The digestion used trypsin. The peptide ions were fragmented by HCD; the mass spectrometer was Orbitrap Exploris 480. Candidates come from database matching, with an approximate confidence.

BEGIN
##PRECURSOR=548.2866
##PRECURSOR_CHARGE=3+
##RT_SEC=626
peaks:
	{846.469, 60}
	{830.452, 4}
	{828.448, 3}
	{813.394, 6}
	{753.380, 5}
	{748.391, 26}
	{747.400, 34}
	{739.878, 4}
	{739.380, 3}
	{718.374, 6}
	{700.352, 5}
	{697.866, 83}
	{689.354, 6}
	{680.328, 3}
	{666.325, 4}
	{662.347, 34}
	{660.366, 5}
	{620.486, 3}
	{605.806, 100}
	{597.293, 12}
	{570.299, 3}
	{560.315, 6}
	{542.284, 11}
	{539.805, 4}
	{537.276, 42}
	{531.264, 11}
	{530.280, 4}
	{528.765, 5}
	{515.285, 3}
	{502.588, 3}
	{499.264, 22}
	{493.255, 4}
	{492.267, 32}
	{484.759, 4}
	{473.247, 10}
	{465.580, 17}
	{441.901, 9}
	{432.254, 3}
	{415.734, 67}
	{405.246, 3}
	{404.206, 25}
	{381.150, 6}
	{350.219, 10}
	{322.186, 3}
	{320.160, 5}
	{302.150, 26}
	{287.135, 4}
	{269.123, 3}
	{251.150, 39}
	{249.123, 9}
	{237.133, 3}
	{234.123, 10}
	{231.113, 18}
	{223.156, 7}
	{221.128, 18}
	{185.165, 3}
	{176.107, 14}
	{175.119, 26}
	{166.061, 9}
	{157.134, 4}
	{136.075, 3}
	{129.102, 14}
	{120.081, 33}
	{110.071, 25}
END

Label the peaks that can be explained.
175.119	y1
560.315	y6
830.452	y8
415.734	y8++
473.247	y9++
537.276	y10++
605.806	y11++
662.347	y12++
441.901	y12+++
697.866	y13++
465.580	y13+++
748.391	y14++
499.264	y14+++
249.123	b2
320.160	b3
570.299	b5
813.394	b7
528.765	y10-NH3++
597.293	y11-NH3++
689.354	y13-NH3++
739.380	y14-H2O++
739.878	y14-NH3++
231.113	b2-H2O
302.150	b3-H2O
221.128	a2
542.284	precursor-H2O+++
223.156	internal IH-CO
251.150	internal IH
322.186	internal AIH
381.150	internal HQD
110.071	imm. H
120.081	imm. F

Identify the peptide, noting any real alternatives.
  FTAIHQDNRGVSAAR	firm, 99%